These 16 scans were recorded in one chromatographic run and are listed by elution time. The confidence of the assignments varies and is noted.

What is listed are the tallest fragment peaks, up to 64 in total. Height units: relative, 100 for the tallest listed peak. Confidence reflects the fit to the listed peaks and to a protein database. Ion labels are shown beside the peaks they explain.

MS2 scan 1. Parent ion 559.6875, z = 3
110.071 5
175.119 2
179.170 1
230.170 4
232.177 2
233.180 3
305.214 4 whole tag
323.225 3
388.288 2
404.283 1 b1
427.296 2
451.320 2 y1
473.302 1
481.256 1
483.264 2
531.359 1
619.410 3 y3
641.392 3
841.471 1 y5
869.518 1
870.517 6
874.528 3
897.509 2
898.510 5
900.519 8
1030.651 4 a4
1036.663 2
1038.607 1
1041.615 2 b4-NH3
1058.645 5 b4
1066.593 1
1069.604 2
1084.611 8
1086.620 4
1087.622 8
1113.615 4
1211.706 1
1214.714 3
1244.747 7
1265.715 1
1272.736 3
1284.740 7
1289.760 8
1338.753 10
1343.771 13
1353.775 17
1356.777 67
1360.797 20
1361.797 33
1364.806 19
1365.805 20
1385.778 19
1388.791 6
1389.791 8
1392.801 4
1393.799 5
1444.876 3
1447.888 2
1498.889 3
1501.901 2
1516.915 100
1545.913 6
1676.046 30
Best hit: (+304.21)-VK(+304.21)AEPAK(+304.21) plus a sodium ion in place of a proton (+21.982 Da), site not determined (confidence 40%); other (confidence 60%)

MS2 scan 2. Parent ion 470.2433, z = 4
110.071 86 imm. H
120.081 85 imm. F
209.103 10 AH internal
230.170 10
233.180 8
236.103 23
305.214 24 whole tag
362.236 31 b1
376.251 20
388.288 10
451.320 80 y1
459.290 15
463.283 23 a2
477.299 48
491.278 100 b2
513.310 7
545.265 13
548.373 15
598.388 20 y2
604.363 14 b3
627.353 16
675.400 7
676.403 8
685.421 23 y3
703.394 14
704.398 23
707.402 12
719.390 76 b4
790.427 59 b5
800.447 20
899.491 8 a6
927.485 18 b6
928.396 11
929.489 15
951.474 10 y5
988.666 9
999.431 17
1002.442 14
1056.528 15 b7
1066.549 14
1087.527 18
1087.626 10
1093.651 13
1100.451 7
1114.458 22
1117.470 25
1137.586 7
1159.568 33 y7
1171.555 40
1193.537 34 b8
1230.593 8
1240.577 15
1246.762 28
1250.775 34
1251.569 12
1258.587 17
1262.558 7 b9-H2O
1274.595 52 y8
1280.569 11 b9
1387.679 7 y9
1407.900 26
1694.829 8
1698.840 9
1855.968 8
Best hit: (+304.21)-GEIDAHEDSFK(+304.21) with a sodium ion in place of a proton (+21.982 Da) (unlocalised) (confidence 90%)

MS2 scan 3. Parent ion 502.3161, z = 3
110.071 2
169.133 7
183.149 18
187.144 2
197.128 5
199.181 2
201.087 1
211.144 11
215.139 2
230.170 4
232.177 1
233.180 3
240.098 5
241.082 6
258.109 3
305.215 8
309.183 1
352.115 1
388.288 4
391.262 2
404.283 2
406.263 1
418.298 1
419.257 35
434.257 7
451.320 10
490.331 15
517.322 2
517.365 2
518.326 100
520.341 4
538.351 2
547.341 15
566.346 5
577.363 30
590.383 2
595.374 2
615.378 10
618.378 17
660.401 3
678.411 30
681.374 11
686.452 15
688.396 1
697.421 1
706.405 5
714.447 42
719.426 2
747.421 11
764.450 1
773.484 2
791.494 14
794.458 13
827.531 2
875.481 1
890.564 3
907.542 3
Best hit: unidentified

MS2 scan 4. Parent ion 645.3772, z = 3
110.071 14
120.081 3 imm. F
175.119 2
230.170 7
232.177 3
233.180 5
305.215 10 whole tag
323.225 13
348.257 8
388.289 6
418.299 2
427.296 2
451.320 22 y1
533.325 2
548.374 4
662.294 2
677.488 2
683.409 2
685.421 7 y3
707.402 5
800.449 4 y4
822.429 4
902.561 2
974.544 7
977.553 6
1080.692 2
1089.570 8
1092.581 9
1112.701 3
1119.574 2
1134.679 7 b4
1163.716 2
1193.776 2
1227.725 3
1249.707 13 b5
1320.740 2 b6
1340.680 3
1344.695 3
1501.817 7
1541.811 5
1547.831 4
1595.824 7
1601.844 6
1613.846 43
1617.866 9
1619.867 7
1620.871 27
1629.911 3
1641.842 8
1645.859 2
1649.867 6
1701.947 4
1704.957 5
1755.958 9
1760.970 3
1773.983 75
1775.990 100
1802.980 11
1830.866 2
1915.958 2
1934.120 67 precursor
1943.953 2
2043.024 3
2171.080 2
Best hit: (+304.21)-K(+304.21)IFDDAYK(+304.21) and a sodium ion in place of a proton (+21.982 Da), position not fixed by the fragments (confidence 40%); other (confidence 60%)

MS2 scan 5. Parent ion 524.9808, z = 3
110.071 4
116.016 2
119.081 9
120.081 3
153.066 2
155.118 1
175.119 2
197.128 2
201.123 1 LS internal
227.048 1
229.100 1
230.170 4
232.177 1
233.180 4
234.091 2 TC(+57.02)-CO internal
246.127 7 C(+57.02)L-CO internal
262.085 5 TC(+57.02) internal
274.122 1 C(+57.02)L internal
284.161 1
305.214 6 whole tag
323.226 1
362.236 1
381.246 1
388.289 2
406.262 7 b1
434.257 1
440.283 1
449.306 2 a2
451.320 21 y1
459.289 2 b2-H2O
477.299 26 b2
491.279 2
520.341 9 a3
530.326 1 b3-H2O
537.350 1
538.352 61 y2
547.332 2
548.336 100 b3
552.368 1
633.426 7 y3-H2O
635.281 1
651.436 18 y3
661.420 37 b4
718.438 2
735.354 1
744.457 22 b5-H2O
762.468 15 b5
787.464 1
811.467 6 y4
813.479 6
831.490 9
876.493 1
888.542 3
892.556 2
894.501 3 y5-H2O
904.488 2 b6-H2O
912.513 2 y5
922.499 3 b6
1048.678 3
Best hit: (+304.21)-TAAITC(+57.02)LSK(+304.21) (confidence 99%)
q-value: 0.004
Order taken from the database: none

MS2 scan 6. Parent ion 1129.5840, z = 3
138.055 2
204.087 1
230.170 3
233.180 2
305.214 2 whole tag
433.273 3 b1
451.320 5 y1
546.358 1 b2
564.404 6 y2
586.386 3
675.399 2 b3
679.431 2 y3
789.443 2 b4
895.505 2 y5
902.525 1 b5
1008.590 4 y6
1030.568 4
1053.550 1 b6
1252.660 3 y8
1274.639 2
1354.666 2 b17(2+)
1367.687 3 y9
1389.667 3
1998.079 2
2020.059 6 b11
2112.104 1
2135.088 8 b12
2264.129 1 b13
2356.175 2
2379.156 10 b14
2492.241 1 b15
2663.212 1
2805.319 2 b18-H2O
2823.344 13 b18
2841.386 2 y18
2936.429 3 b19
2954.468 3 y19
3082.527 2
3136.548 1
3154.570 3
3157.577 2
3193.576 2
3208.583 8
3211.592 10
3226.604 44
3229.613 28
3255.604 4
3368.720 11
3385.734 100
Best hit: (+304.21)-QLENLEQQK(+304.21)YDDEDISEDIK(+304.21) with a sodium ion in place of a proton (+21.982 Da); the site is not settled (confidence 90%)

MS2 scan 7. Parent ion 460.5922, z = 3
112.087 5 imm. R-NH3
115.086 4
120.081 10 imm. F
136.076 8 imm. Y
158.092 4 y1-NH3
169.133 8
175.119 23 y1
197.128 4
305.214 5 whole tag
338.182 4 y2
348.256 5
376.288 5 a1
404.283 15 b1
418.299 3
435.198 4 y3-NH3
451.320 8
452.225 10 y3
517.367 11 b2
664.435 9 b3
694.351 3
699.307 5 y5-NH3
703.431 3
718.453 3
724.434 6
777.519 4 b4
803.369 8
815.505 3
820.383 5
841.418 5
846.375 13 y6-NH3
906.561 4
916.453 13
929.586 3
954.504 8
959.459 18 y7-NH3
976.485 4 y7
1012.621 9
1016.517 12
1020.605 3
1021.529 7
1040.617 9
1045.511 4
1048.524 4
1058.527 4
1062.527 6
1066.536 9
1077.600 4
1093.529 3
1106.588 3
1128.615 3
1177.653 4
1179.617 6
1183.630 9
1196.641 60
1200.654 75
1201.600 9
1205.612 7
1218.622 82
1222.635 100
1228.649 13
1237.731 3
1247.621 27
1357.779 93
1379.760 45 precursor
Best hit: (+304.21)-VIFLENYR, carrying a sodium ion in place of a proton (+21.982 Da) at an undetermined site (confidence 90%)

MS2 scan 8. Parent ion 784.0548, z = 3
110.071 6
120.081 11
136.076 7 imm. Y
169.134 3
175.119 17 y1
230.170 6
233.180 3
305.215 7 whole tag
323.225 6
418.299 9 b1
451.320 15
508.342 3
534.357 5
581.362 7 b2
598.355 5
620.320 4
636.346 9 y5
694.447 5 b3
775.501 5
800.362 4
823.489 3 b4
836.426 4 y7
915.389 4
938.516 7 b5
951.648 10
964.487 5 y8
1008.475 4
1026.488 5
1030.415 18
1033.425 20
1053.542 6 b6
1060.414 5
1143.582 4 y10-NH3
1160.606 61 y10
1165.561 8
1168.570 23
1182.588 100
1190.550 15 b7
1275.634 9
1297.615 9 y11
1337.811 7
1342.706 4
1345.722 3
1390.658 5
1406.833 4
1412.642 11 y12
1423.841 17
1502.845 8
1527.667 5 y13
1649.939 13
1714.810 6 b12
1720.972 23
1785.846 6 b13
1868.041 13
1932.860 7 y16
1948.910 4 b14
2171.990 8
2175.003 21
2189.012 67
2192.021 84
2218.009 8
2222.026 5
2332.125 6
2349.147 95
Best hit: (+304.21)-LYLEDDDPVQAEAYINR, carrying a sodium ion in place of a proton (+21.982 Da) at an undetermined site (confidence 90%)

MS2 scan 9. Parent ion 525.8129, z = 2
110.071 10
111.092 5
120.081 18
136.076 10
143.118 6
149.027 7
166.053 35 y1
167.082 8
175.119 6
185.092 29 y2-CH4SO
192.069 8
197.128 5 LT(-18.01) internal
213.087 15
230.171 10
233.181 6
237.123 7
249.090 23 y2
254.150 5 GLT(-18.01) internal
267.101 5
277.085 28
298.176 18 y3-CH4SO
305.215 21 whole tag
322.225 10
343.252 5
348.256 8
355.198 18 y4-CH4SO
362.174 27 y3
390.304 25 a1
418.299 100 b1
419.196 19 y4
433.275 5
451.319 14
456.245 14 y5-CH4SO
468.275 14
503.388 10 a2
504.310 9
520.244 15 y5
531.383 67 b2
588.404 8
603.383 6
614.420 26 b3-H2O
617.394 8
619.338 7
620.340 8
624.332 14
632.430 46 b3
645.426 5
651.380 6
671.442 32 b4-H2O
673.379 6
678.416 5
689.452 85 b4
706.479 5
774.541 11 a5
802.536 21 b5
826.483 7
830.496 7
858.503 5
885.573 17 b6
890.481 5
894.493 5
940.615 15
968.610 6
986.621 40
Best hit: (+304.21)-LITGLT(-18.01)M(+15.99) (confidence 85%); other (confidence 15%)
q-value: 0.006
Order taken from the database: none

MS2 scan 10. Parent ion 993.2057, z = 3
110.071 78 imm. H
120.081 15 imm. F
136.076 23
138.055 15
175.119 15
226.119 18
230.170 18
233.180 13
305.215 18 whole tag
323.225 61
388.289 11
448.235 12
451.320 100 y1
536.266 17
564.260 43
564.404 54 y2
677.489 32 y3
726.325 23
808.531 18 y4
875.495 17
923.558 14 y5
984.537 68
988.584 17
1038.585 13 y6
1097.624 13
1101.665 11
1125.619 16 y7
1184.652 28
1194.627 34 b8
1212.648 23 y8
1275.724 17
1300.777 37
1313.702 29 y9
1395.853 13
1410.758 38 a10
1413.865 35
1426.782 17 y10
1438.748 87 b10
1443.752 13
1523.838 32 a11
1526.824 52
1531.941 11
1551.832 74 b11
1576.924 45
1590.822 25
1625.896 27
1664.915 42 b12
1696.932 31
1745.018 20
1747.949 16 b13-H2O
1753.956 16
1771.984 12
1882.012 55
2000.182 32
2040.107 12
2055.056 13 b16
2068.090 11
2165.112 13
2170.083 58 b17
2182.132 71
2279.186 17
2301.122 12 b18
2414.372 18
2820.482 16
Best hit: (+304.21)-C(+57.02)IAVHPTQ(-17.03)PFILTSSDDMLIK(+304.21) (confidence 65%); other (confidence 35%)

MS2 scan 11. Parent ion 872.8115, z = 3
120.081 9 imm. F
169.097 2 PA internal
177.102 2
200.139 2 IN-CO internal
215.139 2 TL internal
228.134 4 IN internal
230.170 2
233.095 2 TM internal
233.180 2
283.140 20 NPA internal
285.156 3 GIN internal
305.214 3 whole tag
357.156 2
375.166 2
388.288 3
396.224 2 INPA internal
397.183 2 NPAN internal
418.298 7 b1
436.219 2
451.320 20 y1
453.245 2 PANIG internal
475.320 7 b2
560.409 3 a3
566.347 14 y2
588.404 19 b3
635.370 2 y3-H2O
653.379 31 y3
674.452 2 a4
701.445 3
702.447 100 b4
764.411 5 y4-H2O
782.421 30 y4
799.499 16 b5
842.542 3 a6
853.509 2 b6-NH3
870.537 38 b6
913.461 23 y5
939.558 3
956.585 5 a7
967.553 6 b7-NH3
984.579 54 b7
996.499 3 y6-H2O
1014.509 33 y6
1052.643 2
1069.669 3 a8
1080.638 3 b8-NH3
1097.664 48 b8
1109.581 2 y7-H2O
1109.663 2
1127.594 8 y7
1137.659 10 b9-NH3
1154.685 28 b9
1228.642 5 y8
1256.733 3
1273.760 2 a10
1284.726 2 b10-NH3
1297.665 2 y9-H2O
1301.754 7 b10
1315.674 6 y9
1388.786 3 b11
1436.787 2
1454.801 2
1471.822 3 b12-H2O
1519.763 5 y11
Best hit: (+304.21)-LGINPANIGFSTLTMESDK(+304.21) (confidence 99%)
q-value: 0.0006
Order taken from the database: none

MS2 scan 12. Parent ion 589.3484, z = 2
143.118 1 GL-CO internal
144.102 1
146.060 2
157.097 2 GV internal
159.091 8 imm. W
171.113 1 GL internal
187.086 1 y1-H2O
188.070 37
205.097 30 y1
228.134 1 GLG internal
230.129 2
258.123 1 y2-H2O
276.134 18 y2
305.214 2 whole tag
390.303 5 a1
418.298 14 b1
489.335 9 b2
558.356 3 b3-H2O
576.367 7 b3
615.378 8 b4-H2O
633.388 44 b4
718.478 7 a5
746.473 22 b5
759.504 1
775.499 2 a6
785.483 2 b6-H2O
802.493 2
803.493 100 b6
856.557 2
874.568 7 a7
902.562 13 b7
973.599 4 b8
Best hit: (+304.21)-IASGLGVAW (confidence 99%)
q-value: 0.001
Order taken from the database: none

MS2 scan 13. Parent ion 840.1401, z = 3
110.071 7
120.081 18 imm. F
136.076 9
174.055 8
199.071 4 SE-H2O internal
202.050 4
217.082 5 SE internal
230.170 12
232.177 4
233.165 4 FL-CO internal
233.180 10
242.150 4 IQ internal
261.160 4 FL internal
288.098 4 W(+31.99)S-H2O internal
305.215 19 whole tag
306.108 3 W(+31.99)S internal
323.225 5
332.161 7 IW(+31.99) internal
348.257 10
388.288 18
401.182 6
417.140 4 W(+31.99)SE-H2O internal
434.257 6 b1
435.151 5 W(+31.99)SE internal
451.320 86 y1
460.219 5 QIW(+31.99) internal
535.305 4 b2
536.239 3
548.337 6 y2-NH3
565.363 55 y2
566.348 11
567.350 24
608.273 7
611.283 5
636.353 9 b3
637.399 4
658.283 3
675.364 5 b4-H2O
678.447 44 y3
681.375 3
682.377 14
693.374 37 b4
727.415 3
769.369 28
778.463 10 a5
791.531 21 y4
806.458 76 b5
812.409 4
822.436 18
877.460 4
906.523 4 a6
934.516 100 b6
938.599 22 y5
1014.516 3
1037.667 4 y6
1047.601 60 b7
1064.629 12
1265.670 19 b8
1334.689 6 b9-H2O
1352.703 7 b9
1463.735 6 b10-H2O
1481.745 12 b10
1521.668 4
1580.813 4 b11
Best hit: (+304.21)-ETTGIQIW(+31.99)SEVFLINK(+304.21) (confidence 90%)
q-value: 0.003
Order taken from the database: none

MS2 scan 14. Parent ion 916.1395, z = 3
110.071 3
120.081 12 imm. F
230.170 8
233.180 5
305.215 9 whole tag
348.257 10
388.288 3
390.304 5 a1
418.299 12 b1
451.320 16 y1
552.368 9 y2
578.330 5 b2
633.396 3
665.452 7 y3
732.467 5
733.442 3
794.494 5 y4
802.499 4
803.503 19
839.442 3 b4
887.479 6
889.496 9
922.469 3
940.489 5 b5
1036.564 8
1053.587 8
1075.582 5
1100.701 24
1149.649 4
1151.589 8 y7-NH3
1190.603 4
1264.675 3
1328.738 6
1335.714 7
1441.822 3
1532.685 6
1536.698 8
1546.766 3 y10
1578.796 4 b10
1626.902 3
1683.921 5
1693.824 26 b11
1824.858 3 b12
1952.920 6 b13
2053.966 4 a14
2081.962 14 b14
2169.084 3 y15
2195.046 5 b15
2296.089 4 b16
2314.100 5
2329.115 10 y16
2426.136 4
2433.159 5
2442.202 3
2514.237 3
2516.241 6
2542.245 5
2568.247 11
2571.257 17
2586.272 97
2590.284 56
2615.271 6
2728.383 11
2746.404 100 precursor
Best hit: (+304.21)-LC(+57.02)FNTLFNLEDMQEITK(+304.21) with a sodium ion in place of a proton (+21.982 Da); the site is not settled (confidence 90%)

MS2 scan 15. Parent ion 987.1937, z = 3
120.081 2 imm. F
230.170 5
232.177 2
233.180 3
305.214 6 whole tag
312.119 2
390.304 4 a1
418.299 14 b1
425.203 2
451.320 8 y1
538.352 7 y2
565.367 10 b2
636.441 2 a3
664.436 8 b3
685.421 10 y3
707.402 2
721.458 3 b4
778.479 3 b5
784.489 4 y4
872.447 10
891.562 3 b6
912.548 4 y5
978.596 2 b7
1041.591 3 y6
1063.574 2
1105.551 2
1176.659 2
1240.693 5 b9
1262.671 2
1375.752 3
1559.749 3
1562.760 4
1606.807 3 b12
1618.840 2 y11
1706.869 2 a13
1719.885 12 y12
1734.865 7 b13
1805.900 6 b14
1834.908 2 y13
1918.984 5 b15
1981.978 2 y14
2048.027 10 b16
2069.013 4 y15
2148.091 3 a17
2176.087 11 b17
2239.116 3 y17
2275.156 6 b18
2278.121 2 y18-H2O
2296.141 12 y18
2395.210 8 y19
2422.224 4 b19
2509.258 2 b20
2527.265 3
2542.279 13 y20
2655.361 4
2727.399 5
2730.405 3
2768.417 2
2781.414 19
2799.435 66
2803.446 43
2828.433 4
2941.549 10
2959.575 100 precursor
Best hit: (+304.21)-LFVGGLSFDTNEQALEQVFSK(+304.21), carrying a sodium ion in place of a proton (+21.982 Da) at an undetermined site (confidence 90%)

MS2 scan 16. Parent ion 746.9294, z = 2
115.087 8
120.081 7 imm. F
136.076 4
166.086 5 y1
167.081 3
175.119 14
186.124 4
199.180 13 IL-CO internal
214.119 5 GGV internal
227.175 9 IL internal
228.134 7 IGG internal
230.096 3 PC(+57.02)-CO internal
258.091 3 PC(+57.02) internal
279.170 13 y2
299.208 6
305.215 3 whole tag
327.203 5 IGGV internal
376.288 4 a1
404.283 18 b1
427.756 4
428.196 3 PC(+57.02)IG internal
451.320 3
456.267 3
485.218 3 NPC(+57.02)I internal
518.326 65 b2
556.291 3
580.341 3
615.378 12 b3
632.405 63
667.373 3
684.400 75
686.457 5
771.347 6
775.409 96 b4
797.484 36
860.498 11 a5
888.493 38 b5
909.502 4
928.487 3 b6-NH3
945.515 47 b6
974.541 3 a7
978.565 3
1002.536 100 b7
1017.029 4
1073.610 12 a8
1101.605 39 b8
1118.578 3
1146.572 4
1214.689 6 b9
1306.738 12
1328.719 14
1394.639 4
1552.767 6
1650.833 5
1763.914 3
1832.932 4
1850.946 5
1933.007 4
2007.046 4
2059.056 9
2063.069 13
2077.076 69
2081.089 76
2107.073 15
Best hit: (+304.21)-VNPC(+57.02)IGGVILF (confidence 99%)
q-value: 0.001
Order taken from the database: none

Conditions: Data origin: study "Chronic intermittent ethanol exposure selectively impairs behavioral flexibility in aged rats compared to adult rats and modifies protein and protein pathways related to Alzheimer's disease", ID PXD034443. Origin (species): Rattus norvegicus. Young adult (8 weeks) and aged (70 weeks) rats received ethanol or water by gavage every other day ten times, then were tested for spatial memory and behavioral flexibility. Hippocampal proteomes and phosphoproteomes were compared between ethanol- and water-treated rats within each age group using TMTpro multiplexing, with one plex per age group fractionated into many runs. The sample: material: hippocampus; time: aged (70 weeks old at start); tmt mix: ethanol gavage and water gavage rats; fraction: 13. Digestion was done with trypsin. Source instrument: Q Exactive HF.